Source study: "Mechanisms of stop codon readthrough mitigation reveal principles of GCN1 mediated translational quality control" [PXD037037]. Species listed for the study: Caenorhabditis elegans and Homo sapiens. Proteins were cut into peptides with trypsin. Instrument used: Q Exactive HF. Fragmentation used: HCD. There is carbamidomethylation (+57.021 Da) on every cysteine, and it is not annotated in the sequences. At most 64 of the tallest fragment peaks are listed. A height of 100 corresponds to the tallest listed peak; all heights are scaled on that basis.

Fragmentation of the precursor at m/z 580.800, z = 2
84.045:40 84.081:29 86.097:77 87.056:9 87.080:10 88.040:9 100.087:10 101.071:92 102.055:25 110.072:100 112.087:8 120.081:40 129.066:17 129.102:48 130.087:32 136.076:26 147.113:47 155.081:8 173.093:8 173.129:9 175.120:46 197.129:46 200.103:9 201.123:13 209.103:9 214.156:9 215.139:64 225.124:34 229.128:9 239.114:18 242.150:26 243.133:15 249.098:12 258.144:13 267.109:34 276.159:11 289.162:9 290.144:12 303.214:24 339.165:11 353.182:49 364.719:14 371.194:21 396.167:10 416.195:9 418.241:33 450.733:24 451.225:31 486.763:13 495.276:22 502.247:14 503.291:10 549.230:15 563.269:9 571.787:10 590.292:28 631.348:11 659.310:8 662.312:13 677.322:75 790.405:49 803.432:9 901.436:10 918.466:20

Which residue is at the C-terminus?
Lysine, written K.

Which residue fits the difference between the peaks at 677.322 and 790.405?
The gap amounts to 113.083; the matching residue is leucine or isoleucine (L/I) at residue mass 113.084.

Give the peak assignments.
84.045 -> imm E-H2O, 84.081 -> imm K-NH3, 86.097 -> imm L/I, 88.040 -> imm D, 101.071 -> imm Q, 102.055 -> a1, 112.087 -> imm R-NH3, 129.102 -> y1-H2O, 130.087 -> y1-NH3, 147.113 -> y1, 173.129 -> internal-LS-CO, 201.123 -> internal-LS, 214.156 -> internal-LQ-CO, 215.139 -> a2, 225.124 -> b2-H2O, 242.150 -> internal-LQ, 243.133 -> b2, 258.144 -> internal-LSG, 303.214 -> y2, 339.165 -> y6++, 353.182 -> b3-H2O, 371.194 -> b3, 418.241 -> y3, 450.733 -> y8-H2O++, 451.225 -> y8-NH3++, 590.292 -> y5, 659.310 -> y6-H2O, 677.322 -> y6, 790.405 -> y7, 901.436 -> y8-NH3, 918.466 -> y8

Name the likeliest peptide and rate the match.
ELQLSGDDRK
Confidence: very strong

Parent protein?
Cytochrome c oxidase assembly protein COX20, mitochondrial (C26B2.7, Q18196, Caenorhabditis elegans), residues 121 to 130.

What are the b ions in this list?
b2 and b3.